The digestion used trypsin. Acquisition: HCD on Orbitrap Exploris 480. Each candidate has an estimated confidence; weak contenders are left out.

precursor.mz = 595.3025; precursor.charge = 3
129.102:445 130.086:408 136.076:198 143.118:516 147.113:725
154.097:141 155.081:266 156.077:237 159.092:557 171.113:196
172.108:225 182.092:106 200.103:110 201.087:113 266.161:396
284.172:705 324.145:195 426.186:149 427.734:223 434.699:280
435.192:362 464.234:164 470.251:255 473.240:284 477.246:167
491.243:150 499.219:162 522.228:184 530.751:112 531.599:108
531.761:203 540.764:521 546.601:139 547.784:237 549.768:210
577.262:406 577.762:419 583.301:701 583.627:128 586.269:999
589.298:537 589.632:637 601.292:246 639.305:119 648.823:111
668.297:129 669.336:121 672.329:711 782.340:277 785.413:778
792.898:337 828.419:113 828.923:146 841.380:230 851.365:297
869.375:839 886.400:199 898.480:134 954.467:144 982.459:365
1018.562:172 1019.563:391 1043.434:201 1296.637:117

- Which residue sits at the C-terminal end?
  Lysine, K.

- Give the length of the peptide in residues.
  It contains 15 residues.

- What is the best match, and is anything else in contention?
  QAAERENSILAMWHK
Conf.: firm

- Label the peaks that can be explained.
  147.113 y1; 284.172 y2; 470.251 y3; 601.292 y4; 672.329 y5; 785.413 y6; 792.898 y13++; 828.419 y14++; 200.103 b2; 886.400 b8; 129.102 y1-H2O; 130.086 y1-NH3; 266.161 y2-H2O; 182.092 b2-H2O; 668.297 b6-NH3; 782.340 b7-NH3; 869.375 b8-NH3; 434.699 b8-H2O++; 435.192 b8-NH3++; 982.459 b9-NH3; 491.243 b9-H2O++; 547.784 b10-H2O++; 583.301 b11-H2O++; 1296.637 b12-H2O; 648.823 b12-H2O++; 172.108 a2; 589.298 precursor-H2O+++; 201.087 int AE; 324.145 int WH; 159.092 imm(W); 589.632 precursor-H2O+++ 13C; 828.923 y14++ 13C

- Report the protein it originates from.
  Protein purity of essence (LOC113494523, A0A7E5VK81), residues 749 to 763.